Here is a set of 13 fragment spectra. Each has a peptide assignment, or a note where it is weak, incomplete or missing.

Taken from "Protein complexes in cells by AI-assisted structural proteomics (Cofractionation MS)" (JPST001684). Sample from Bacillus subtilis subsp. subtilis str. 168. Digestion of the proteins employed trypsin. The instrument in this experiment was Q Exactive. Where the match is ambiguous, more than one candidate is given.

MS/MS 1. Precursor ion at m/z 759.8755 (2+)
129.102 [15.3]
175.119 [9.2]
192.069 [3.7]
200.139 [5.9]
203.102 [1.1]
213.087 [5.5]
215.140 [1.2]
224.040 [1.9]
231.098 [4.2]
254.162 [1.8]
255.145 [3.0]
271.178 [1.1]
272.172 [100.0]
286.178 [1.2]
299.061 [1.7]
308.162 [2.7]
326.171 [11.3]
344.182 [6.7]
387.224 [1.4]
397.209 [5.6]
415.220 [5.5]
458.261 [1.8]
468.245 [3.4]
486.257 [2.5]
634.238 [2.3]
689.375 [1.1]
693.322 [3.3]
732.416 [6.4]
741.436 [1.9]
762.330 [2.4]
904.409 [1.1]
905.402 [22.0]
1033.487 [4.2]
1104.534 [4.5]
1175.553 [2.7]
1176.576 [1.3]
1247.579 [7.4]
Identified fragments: no assignments
Match: no peptide assigned

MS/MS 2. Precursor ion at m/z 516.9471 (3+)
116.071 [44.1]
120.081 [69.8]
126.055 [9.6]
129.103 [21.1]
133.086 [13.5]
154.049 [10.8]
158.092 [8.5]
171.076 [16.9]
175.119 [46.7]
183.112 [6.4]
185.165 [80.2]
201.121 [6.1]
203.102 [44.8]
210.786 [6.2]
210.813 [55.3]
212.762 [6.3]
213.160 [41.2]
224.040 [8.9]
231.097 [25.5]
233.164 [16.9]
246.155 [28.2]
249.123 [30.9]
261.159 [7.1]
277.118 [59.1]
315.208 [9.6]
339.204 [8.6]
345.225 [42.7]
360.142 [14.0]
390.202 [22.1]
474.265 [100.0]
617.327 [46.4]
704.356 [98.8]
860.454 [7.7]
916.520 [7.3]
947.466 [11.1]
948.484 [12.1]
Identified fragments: y4 474.27, y6 704.36, a2 185.17, imm F 120.08, internal FE 277.12, y1 175.12, y5 617.33, internal SE(me)-28 203.10, y3 345.23, b2 213.16, internal FE-28 249.12, y2 246.16, internal SE(me) 231.10, internal LFE 390.20, internal LF-28 233.16, internal SE(me)E 360.14, y9 947.47, y1-17 158.09, y8 860.45, internal LF 261.16
Match: VLFEISGVSE(me)EVAR - 85%
PTMs: methylation on E10
Elemental formula: C69H113N17O23
Bond coverage: 9 of 13
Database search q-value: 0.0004
Order taken from the database: V1-L2, F3-I5, G7-V8

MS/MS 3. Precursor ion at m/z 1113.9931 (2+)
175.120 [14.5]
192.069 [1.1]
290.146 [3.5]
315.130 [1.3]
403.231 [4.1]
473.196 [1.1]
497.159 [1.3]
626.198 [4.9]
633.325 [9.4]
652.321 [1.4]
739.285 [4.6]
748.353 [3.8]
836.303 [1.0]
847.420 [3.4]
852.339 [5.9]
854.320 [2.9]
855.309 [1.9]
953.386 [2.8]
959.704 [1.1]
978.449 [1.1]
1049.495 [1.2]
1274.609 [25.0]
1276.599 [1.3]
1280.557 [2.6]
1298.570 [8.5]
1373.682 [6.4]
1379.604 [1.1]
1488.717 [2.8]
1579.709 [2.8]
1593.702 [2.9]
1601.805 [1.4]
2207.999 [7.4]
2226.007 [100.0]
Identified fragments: y11 1274.61, y1 175.12, y5 633.33, y12 1373.68, b6 626.20, b7 739.29, y3 403.23, y6 748.35, y2 290.15, y7 847.42, b8 854.32, b9 953.39, y13 1488.72, y14 1601.81, internal NAE 315.13, b5 497.16, y9 1049.50, y8 978.45, b8-18 836.30
Match: ASENAEIDVPQAMVDTELDR + an aluminium ion in place of three protons (+23.958 Da) (site open) - 90%

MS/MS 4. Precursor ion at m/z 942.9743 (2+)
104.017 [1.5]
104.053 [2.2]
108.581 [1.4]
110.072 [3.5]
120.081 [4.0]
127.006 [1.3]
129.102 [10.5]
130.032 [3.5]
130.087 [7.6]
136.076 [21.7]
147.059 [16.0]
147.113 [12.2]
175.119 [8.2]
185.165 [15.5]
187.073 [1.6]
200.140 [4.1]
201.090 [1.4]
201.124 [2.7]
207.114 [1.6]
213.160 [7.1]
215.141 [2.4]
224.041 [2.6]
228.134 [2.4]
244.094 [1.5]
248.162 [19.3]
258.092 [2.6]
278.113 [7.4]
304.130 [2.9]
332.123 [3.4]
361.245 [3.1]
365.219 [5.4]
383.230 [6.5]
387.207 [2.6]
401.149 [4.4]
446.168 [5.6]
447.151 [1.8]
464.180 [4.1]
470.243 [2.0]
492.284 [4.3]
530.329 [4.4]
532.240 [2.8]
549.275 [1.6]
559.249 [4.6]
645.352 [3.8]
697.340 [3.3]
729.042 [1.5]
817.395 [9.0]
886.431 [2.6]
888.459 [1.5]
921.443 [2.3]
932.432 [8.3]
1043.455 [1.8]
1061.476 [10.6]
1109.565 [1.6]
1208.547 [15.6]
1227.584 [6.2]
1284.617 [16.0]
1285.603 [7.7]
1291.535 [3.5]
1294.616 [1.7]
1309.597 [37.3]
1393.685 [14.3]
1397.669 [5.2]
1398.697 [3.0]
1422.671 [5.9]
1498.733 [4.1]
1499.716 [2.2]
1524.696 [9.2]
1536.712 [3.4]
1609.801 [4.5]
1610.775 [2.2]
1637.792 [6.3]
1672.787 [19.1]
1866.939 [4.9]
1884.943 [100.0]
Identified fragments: precursor 1884.94, y2 248.16, y15 1672.79, y12 1284.62, a2 185.17, b13 1393.69, y1 147.11, y1-18 129.10, b14 1524.70, y1-17 130.09, b2 213.16, b15 1637.79, y11 1227.58, y13 1397.67, a15 1609.80, y4 492.28, y14 1498.73, y3 361.25, y16^2 886.43, b3 387.21, imm M 104.05, b4-18 470.24
Match: IVC(pam)TIGPASESIEMLTK, carrying a sodium ion in place of a proton (+21.982 Da) at an undetermined site - 40%

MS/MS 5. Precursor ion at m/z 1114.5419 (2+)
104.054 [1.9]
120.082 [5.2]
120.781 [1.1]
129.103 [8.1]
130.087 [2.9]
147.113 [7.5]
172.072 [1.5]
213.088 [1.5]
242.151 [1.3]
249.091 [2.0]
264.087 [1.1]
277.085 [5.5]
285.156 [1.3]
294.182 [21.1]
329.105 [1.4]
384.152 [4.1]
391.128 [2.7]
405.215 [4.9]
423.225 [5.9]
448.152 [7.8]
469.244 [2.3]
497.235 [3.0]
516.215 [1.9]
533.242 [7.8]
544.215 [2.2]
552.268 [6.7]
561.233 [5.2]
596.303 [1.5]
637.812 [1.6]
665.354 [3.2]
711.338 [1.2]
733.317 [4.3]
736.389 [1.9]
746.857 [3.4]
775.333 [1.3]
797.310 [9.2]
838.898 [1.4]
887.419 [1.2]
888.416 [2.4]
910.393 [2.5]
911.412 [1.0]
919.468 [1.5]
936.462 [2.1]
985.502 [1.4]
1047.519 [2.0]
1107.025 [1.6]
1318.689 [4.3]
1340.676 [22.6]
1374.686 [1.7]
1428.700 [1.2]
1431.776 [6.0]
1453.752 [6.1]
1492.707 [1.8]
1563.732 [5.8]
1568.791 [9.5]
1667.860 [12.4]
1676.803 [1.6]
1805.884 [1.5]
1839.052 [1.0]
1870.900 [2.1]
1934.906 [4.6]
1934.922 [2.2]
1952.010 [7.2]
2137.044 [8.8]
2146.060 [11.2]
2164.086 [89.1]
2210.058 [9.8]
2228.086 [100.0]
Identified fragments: precursor 2228.09, y12 1340.68, y2 294.18, y15 1667.86, y14 1568.79, y1-18 129.10, a5 533.24, b4 448.15, y1 147.11, y18 1952.01, y4 552.27, y13 1453.75, y3 423.23, b15 1563.73, b2 277.09, b5 561.23, imm F 120.08, y3-18 405.22, b18 1934.91, b4-64 384.15, y5 665.35, b5-64 497.24, y1-17 130.09, b3 391.13, b8 888.42, b5-17 544.22, b18-64 1870.90, a2 249.09, imm M 104.05, y6 736.39, b14 1492.71, b16 1676.80, b17 1805.88, b2-64 213.09, b6-64 596.30, internal NGI 285.16, b7 775.33, y7 887.42, b7-64 711.34, b14-64 1428.70
Match: M(ox)ENGIVDLPATLAEALEEFK + a sodium ion in place of a proton (+21.982 Da) (site open) - 90%

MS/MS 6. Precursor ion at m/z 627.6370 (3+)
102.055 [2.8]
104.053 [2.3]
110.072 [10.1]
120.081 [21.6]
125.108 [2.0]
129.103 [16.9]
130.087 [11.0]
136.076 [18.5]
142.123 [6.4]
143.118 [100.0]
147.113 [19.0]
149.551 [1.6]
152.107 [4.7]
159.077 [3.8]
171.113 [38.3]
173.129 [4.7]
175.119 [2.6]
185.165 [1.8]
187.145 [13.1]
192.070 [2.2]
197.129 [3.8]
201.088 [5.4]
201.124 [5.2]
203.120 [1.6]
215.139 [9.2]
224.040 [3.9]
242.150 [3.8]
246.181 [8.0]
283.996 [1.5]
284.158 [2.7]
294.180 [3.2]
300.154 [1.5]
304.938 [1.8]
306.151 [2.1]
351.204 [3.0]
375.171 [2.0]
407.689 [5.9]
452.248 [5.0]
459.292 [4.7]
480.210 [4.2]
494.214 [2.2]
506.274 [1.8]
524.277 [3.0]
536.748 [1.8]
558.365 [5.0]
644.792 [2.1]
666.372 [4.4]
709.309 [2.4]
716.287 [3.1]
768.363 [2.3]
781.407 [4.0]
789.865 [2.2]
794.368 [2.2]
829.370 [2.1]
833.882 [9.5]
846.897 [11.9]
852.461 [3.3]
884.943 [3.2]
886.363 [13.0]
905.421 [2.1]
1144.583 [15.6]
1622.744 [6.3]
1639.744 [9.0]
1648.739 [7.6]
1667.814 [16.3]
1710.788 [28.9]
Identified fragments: a2 143.12, b2 171.11, y16 1710.79, imm F 120.08, y1 147.11, y1-18 129.10, internal TI-28 187.15, b9 886.36, y16-18^2 846.90, y1-17 130.09, internal TI 215.14, y15 1639.74, y15-17 1622.74, y4 452.25, y6 666.37, y7 781.41, internal AS 159.08, internal TI-18 197.13, b3 242.15, y2 294.18, y3 351.20, y14-17^2 768.36, y17^2 905.42
Match: AVASSFGLDTIDTLTGFK and a calcium ion in place of two protons (+37.947 Da), position not fixed by the fragments - 90%

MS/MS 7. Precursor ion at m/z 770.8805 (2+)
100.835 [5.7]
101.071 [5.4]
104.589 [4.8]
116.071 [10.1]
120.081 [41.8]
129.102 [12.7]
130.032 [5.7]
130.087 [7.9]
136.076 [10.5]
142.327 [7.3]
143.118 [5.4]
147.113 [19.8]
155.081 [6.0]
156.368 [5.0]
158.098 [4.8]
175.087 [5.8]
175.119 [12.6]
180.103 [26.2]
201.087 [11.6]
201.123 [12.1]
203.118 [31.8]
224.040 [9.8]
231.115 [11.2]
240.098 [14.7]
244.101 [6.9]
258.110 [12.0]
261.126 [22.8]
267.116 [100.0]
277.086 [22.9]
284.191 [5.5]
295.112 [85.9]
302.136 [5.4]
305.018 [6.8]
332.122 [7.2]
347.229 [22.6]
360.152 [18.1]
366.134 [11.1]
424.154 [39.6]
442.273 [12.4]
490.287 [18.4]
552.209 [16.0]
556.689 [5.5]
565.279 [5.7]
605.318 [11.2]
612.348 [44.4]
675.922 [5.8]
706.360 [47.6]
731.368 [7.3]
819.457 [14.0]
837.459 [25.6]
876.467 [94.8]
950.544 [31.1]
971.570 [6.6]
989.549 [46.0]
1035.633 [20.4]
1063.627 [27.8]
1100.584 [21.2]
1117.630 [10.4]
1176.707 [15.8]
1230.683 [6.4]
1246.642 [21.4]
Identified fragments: a2 267.12, y8 876.47, b2 295.11, y6 706.36, y9 989.55, imm F 120.08, b3 424.15, y3 347.23, y11 1246.64, y10-17 1100.58, y1 147.11, y4 490.29, b4 552.21, internal EQ-18 240.10, y7 819.46, y1-18 129.10, internal SL 201.12, internal EQ 258.11, y5 605.32, y1-17 130.09, imm Q 101.07
Match: M(ox)FEQLGITDE(me)SLK - 90%
PTMs: oxidation on M1 and methylation on E10
Elemental formula: C67H109N15O24S
Bond coverage: 10 of 12
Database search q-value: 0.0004
Order taken from the database: M1-F2, S11-L12

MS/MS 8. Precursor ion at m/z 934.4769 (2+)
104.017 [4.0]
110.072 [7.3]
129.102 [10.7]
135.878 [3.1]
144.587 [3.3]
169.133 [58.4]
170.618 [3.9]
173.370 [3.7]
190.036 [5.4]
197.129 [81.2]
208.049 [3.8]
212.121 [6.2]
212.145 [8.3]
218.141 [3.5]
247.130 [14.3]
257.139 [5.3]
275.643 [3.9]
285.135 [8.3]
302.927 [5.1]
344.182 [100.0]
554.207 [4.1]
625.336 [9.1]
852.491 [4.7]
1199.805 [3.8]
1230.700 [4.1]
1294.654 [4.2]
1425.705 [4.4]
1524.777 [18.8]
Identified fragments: no assignments
Match: unknown

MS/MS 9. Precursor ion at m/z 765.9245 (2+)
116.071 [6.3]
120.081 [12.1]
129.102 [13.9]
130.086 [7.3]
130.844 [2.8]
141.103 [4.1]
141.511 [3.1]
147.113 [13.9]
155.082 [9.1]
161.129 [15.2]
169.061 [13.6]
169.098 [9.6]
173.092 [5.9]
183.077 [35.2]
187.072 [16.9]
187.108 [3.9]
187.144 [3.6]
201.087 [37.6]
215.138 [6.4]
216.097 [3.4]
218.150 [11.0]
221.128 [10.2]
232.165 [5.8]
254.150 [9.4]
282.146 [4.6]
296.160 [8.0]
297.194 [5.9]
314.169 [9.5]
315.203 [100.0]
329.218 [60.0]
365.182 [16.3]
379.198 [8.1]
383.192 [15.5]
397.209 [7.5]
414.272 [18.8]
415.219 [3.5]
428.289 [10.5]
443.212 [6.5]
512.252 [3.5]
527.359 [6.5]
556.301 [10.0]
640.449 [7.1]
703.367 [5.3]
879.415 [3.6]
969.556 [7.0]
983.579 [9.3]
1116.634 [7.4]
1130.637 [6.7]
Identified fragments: y3 315.20, b2 201.09, b2-18 183.08, y4 414.27, y1-18 129.10, y1 147.11, imm F 120.08, y2 218.15, internal PA 169.10, b3 314.17, b3-18 296.16, b4-18 397.21, y10 1116.63, y1-17 130.09, y9 969.56, y5 527.36, internal DDVL 443.21, internal LT 215.14, a1 116.07, a2 173.09, y3-18 297.19, internal PA-28 141.10, internal LT-28 187.14, b4 415.22
Match: E(me)GLTFDDVLLVPAK - 85%
PTMs: methylation on E1
Elemental formula: C71H115N15O22
Bond coverage: 9 of 13
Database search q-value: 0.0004
Order taken from the database: E1-G2, D6-L9

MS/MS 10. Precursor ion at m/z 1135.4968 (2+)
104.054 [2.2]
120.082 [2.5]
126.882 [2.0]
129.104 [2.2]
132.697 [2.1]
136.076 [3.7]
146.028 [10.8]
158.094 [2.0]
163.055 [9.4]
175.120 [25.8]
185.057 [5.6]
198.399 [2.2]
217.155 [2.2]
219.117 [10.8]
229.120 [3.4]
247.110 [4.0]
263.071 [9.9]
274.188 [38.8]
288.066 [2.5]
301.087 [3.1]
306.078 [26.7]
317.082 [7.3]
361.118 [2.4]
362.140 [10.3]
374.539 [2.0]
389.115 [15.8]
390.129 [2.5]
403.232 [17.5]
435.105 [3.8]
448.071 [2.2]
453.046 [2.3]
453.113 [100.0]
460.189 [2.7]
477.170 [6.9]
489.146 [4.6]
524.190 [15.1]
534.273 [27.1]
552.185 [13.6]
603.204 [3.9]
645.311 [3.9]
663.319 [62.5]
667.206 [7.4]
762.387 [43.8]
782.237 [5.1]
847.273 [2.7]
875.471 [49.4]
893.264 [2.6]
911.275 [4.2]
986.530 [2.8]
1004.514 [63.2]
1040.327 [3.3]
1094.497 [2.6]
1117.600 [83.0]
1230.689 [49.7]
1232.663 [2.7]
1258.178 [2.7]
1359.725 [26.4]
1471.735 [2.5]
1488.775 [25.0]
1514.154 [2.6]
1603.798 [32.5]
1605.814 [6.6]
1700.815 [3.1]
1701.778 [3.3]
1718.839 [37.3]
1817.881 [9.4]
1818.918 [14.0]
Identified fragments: b3 453.11, y9 1117.60, y8 1004.51, y5 663.32, y10 1230.69, y7 875.47, y6 762.39, y2 274.19, y14 1718.84, y13 1603.80, y4 534.27, y11 1359.73, y1 175.12, y12 1488.78, y3 403.23, a4 524.19, b4 552.19, y15 1817.88, b5 667.21, b6 782.24, internal DDEE 489.15, b7 911.28, y5-18 645.31, b3-18 435.11, internal VE 229.12, b8 1040.33, y14-18 1700.82, b7-18 893.26, y12-17 1471.74, imm M 104.05, y1-17 158.09
Match: C[+71.0371]DM[+31.9898]VDDEELLELVEMEVR - 40%

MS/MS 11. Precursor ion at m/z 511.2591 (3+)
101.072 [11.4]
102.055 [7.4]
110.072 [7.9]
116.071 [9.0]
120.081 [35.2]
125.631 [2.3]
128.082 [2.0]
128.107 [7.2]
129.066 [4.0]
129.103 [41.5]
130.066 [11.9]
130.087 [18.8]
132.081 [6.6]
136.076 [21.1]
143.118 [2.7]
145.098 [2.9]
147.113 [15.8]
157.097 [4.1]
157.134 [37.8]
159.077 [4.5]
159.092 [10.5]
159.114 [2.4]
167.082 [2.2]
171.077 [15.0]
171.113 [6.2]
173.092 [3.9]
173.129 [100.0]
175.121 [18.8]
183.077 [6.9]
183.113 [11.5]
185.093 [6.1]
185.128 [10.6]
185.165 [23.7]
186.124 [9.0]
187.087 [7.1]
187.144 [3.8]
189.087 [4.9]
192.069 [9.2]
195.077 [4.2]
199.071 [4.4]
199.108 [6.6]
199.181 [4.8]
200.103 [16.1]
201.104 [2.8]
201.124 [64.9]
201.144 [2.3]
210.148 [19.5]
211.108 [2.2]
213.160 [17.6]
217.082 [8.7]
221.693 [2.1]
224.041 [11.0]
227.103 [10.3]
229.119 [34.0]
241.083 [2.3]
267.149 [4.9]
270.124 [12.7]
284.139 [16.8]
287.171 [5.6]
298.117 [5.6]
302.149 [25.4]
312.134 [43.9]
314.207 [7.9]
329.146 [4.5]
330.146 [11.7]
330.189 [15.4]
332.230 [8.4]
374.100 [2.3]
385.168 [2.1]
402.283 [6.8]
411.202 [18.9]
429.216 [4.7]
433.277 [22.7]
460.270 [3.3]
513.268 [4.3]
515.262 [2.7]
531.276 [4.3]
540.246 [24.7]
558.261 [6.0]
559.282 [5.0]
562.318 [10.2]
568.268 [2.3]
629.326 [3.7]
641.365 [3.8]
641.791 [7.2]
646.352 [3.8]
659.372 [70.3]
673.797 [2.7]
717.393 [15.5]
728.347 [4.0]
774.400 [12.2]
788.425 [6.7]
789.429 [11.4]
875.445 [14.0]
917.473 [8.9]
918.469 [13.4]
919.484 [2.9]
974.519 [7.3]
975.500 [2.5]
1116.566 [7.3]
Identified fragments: y6 659.37, b2-18 312.13, y1-18 129.10, a2 302.15, b4-18 540.25, y4 433.28, b3-18 411.20, y1-17 130.09, y1 147.11, y6^2 330.19, y8 875.45, y7 774.40, b2 330.15, imm W 159.09, y5 562.32, a1 116.07, y3 332.23, imm E 102.06, y9 974.52, b4 558.26, internal TGK 287.17, b3 429.22, internal PETGK 513.27, y6-18 641.37
Match: E(me)WVEVTDPETGKK - 90%
PTMs: methylation on E1
Elemental formula: C68H106N16O24
Bond coverage: 10 of 12
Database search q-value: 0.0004
Order taken from the database: E1-W2, G11-K12

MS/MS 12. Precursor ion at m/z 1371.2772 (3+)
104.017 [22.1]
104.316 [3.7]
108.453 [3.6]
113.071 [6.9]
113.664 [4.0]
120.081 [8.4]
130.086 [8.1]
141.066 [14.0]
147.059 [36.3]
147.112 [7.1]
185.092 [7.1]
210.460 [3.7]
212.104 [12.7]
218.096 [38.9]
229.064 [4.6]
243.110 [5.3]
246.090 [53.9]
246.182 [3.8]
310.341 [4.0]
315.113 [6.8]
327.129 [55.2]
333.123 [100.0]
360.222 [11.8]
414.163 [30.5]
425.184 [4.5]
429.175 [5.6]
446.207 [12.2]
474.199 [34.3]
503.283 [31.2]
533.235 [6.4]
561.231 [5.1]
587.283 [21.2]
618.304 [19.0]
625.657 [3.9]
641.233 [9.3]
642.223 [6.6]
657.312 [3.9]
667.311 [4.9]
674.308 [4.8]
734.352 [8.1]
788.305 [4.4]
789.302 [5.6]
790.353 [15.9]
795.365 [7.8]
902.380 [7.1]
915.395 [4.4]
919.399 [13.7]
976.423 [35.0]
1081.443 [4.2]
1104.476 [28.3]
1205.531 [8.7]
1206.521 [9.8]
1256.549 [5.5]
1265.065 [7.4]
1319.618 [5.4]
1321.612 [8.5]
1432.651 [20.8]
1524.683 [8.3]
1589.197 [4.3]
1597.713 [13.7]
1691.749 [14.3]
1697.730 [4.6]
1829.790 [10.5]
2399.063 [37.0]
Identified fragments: b3 333.12, internal PND 327.13, b2 246.09, a2 218.10, y25 2399.06, a1 147.06, y9 976.42, internal PNDF 474.20, y4 503.28, internal SPND 414.16, y11 1104.48, internal PNDFI 587.28, y14 1432.65, y5 618.30, y7 790.35, y17 1691.75, b8 919.40, internal PN 212.10, y3 360.22, b6-18 641.23, y12 1205.53, imm F 120.08, b29-17^2 1524.68, y1-17 130.09, internal PNDFIF 734.35, b8-17 902.38, internal SP 185.09, y1 147.11, b3-18 315.11, b6-17 642.22, b7-17 789.30, internal NQ 243.11, internal FYN 425.18, b7-18 788.31, y2 246.18
Match: C[+71.0371]ASPNDFIFYNQLEGGNGSVVHSGDNLTGAGEGDDE[+14.0157]NVK - 40%

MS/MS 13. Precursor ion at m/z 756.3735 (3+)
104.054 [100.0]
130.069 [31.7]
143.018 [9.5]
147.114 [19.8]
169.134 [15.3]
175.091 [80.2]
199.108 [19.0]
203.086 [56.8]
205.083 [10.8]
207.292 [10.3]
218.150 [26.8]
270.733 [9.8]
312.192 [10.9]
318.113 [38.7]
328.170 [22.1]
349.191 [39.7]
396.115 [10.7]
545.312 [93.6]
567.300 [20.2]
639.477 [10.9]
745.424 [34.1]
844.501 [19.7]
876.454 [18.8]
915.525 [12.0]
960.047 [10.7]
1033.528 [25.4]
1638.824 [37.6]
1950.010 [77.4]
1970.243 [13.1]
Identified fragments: imm M 104.05, y5 545.31, a2 175.09, y18 1950.01, b2 203.09, y3 349.19, b3 318.11, y15 1638.82, y7 745.42, y2 218.15, internal PVM 328.17, y1 147.11, y8 844.50, internal PT 199.11, y16^2 876.45, y9 915.53, internal PTI 312.19
Match: MADPTIVEEVMNAVSIPVMAK with a sodium ion in place of a proton (+21.982 Da) (unlocalised) - 90%